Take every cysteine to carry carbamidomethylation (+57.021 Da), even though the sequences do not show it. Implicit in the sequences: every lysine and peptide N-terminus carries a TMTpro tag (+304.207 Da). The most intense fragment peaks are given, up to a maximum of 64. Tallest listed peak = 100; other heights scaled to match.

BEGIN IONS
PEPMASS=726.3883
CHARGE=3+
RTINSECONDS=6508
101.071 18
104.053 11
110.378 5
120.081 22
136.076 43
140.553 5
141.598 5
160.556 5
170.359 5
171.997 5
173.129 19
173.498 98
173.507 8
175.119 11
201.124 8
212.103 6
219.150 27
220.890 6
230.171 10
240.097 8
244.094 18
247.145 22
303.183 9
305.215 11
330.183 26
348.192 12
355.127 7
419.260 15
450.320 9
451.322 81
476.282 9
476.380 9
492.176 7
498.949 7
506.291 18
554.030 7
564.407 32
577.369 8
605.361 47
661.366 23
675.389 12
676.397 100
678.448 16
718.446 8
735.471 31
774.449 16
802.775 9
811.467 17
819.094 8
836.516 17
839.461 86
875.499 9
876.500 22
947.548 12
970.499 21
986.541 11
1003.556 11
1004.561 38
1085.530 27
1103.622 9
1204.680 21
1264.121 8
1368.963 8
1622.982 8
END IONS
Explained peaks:
y1 +K 451.32
y2 +L 564.41
y3 +N 678.45
y4 +G 735.47
y5 +T 836.52
b1 +N 419.26
b2 +S 506.29
b3 +V 605.36
b4 +A 676.40
b5 +Y 839.46
b6 +M 970.50
b7 +D 1085.53
y4-17 718.45
y6-17 947.55
a3 577.37
a5 811.47
int. DQ 244.09
immonium Q 101.07
immonium M 104.05
immonium Y 136.08
intact tag 305.22
Putative IDs:
- NSVAYMDQQTGNLK - confident
Molecular formula: C81[13C]14H155N21[15N]4O30S | Precursor mass error: -0.6 ppm | Matched intensity: 52% | Organism: Mus musculus | Precursor neutral mass: 2176.143 Da | Residues whose order the peaks leave open: none

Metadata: The sample was obtained from Mus musculus. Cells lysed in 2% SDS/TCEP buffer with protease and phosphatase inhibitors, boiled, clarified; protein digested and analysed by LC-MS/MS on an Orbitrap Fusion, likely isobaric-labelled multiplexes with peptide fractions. The proteins had been digested by trypsin. Mass spectrometer: Orbitrap Fusion. Fragmentation method: HCD.